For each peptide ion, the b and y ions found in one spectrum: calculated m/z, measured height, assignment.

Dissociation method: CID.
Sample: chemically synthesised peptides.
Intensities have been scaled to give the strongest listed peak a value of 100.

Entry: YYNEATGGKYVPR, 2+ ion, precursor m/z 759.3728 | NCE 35
<peaks>
	(272.1717,20) = y2
	(327.1339,7) = b2
	(371.2401,14) = y3
	(388.7243,1) = y7++
	(439.2481,3) = y8++
	(441.1768,7) = b3
	(474.7667,8) = y9++
	(534.3035,36) = y4
	(539.2880,7) = y10++
	(570.2195,10) = b4
	(574.2563,5) = b10++
	(596.3094,76) = y11++
	(623.7906,1) = b11++
	(641.2566,6) = b5
	(662.3984,14) = y5
	(677.8411,20) = y12++
	(719.4199,23) = y6
	(742.3043,6) = b6
	(776.4413,79) = y7
	(799.3257,2) = b7
	(856.3472,2) = b8
	(877.4890,100) = y8
	(948.5261,78) = y9
	(984.4421,6) = b9
	(1077.5687,24) = y10
	(1147.5055,12) = b10
	(1191.6117,27) = y11
	(1246.5739,32) = b11
	(1343.6266,3) = b12
</peaks>

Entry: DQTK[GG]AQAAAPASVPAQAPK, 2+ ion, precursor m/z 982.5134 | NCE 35
<peaks>
	(315.2027,2) = y3
	(443.2613,2) = y4
	(514.2984,2) = y5
	(584.2913,3) = b11++
	(587.2784,3) = b4
	(611.3511,55) = y6
	(658.3155,5) = b5
	(710.4196,5) = y7
	(786.3741,8) = b6
	(797.4516,6) = y8
	(810.4468,6) = y16++
	(857.4112,13) = b7
	(860.9706,7) = y17++
	(868.4887,3) = y9
	(924.9999,11) = y18++
	(928.4483,25) = b8
	(965.5414,100) = y10
	(999.4854,36) = b9
	(1036.5786,42) = y11
	(1107.6157,26) = y12
	(1167.5753,3) = b11
	(1178.6528,18) = y13
	(1254.6073,3) = b12
	(1306.7114,11) = y14
	(1353.6757,28) = b13
	(1377.7485,11) = y15
	(1521.7656,2) = b15
	(1649.8242,4) = b16
	(1720.9341,5) = y17
</peaks>

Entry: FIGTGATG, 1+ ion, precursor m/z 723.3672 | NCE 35
<peaks>
	(261.1598,5) = b2
	(318.1812,2) = b3
	(406.1932,26) = y5
	(419.2289,24) = b4
	(463.2147,100) = y6
	(476.2504,17) = b5
	(547.2875,79) = b6
	(576.2988,5) = y7
	(648.3351,74) = b7
</peaks>

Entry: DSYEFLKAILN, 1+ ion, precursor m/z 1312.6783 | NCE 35
<peaks>
	(495.1722,3) = b4
	(558.3610,5) = y5
	(642.2406,12) = b5
	(671.4450,2) = y6
	(755.3246,32) = b6
	(818.5134,3) = y7
	(883.4196,10) = b7
	(954.4567,68) = b8
	(1067.5408,100) = b9
	(1110.6194,1) = y9
	(1180.6249,73) = b10
	(1197.6514,11) = y10
</peaks>

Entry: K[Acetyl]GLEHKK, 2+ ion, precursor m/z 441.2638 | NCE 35
<peaks>
	(147.1128,29) = y1
	(228.1343,30) = b2
	(235.6341,8) = b4++
	(271.1583,2) = y4++
	(275.2078,44) = y2
	(304.1635,6) = b5++
	(327.7003,5) = y5++
	(341.2183,25) = b3
	(368.2110,33) = b6++
	(412.2667,70) = y3
	(470.2609,33) = b4
	(541.3093,37) = y4
	(607.3198,57) = b5
	(654.3933,24) = y5
	(711.4148,24) = y6
	(735.4148,100) = b6
</peaks>

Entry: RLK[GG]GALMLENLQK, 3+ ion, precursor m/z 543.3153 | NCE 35
<peaks>
	(256.6688,3) = b3++
	(270.1924,10) = b2
	(275.1714,6) = y2
	(320.6981,4) = b5++
	(372.7162,21) = y6++
	(377.2401,36) = b6++
	(388.2554,5) = y3
	(438.2364,38) = y7++
	(442.7604,91) = b7++
	(494.7784,13) = y8++
	(499.3024,68) = b8++
	(502.2984,26) = y4
	(512.3303,14) = b3
	(530.2970,5) = y9++
	(563.8237,15) = b9++
	(569.3518,5) = b4
	(620.8452,12) = b10++
	(631.3409,87) = y5
	(640.3889,21) = b5
	(677.3872,38) = b11++
	(679.8766,2) = y11++
	(736.4187,1) = y12++
	(741.4165,48) = b12++
	(744.4250,100) = y6
	(753.4730,36) = b6
	(875.4655,38) = y7
	(884.5135,17) = b7
	(988.5496,4) = y8
	(997.5975,1) = b8
</peaks>